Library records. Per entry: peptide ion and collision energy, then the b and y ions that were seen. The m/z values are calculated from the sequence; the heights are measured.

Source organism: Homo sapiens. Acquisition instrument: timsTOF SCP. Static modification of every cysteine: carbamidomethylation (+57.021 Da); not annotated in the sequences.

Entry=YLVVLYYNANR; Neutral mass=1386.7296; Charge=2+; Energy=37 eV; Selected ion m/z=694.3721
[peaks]
m/z=277.15, y=1.00, assignment=b2
m/z=376.22, y=0.86, assignment=b3
m/z=474.24, y=0.54, assignment=y4
m/z=475.29, y=0.54, assignment=b4
m/z=588.38, y=0.98, assignment=b5
m/z=637.31, y=0.80, assignment=y5
m/z=800.37, y=0.92, assignment=y6
m/z=913.45, y=0.68, assignment=y7
m/z=1012.52, y=0.73, assignment=y8
m/z=1111.59, y=0.60, assignment=y9

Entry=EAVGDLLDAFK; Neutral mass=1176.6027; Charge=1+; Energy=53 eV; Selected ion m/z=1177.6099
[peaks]
m/z=480.25, y=0.75, assignment=y4
m/z=585.29, y=0.58, assignment=b6
m/z=593.33, y=0.67, assignment=y5
m/z=813.40, y=0.70, assignment=b8
m/z=878.46, y=0.76, assignment=y8
m/z=884.44, y=0.17, assignment=b9
m/z=977.53, y=1.00, assignment=y9
m/z=1031.50, y=0.24, assignment=b10
m/z=1048.57, y=0.67, assignment=y10

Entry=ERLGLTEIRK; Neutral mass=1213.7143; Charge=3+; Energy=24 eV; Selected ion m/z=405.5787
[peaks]
m/z=273.17, y=0.44, assignment=y4++
m/z=286.15, y=0.21, assignment=b2
m/z=303.21, y=0.33, assignment=y2
m/z=323.70, y=0.86, assignment=y5++
m/z=335.70, y=0.33, assignment=b6++
m/z=380.24, y=0.16, assignment=y6++
m/z=399.24, y=0.29, assignment=b3
m/z=400.22, y=0.37, assignment=b7++
m/z=416.30, y=0.60, assignment=y3
m/z=456.26, y=0.70, assignment=b4
m/z=534.81, y=0.41, assignment=b9++
m/z=545.34, y=0.68, assignment=y4
m/z=569.34, y=0.91, assignment=b5
m/z=646.39, y=1.00, assignment=y5
m/z=670.39, y=0.38, assignment=b6
m/z=759.47, y=0.29, assignment=y6
m/z=799.43, y=0.29, assignment=b7
m/z=816.49, y=0.39, assignment=y7

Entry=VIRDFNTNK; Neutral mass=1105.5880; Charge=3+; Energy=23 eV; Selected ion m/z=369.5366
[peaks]
m/z=147.11, y=0.05, assignment=y1
m/z=261.16, y=0.22, assignment=y2
m/z=362.20, y=0.58, assignment=y3
m/z=369.26, y=0.38, assignment=b3
m/z=447.73, y=0.51, assignment=y7++
m/z=476.25, y=0.53, assignment=y4
m/z=484.29, y=0.58, assignment=b4
m/z=504.27, y=1.00, assignment=y8++
m/z=631.36, y=0.53, assignment=b5
m/z=738.34, y=0.42, assignment=y6
m/z=745.40, y=0.62, assignment=b6

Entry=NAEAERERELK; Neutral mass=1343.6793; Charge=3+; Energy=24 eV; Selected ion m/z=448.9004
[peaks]
m/z=315.13, y=0.30, assignment=b3
m/z=337.70, y=0.41, assignment=y5++
m/z=415.75, y=0.40, assignment=y6++
m/z=480.27, y=0.26, assignment=y7++
m/z=515.79, y=0.43, assignment=y8++
m/z=543.25, y=0.25, assignment=b9++
m/z=545.34, y=0.11, assignment=y4
m/z=580.31, y=1.00, assignment=y9++
m/z=599.79, y=0.16, assignment=b10++
m/z=615.83, y=0.46, assignment=y10++

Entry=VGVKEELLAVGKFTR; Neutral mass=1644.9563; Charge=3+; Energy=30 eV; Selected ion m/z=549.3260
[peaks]
m/z=256.17, y=0.02, assignment=b3
m/z=276.17, y=0.22, assignment=y2
m/z=304.68, y=0.36, assignment=y5++
m/z=321.68, y=0.24, assignment=b6++
m/z=354.21, y=0.21, assignment=y6++
m/z=378.22, y=0.30, assignment=b7++
m/z=389.73, y=0.60, assignment=y7++
m/z=423.24, y=0.17, assignment=y3
m/z=446.27, y=0.30, assignment=y8++
m/z=470.28, y=0.34, assignment=b9++
m/z=513.30, y=0.45, assignment=b5
m/z=548.32, y=0.15, assignment=b11++
m/z=551.33, y=0.43, assignment=y4
m/z=567.34, y=0.23, assignment=y10++
m/z=608.35, y=1.00, assignment=y5
m/z=612.37, y=0.02, assignment=b12++
m/z=631.86, y=0.23, assignment=y11++
m/z=642.35, y=0.27, assignment=b6
m/z=695.91, y=0.24, assignment=y12++
m/z=707.42, y=0.30, assignment=y6
m/z=755.43, y=0.20, assignment=b7
m/z=773.95, y=0.18, assignment=y14++
m/z=778.46, y=0.33, assignment=y7
m/z=868.51, y=0.05, assignment=b8
m/z=891.54, y=0.14, assignment=y8
m/z=939.55, y=0.17, assignment=b9
m/z=1004.63, y=0.02, assignment=y9

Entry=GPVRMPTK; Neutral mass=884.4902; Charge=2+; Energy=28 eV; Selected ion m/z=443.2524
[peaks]
m/z=254.15, y=0.24, assignment=b3
m/z=345.21, y=0.48, assignment=y3
m/z=410.25, y=0.64, assignment=b4
m/z=476.25, y=0.22, assignment=y4
m/z=541.29, y=1.00, assignment=b5
m/z=632.35, y=0.57, assignment=y5
m/z=638.34, y=0.33, assignment=b6
m/z=731.42, y=0.55, assignment=y6
m/z=739.39, y=0.29, assignment=b7
m/z=828.48, y=0.23, assignment=y7

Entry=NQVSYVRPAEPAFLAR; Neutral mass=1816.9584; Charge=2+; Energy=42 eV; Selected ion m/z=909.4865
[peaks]
m/z=592.27, y=1.00, assignment=b5
m/z=674.40, y=0.56, assignment=y6
m/z=691.34, y=0.41, assignment=b6
m/z=971.53, y=0.61, assignment=y9
m/z=1144.57, y=0.25, assignment=b10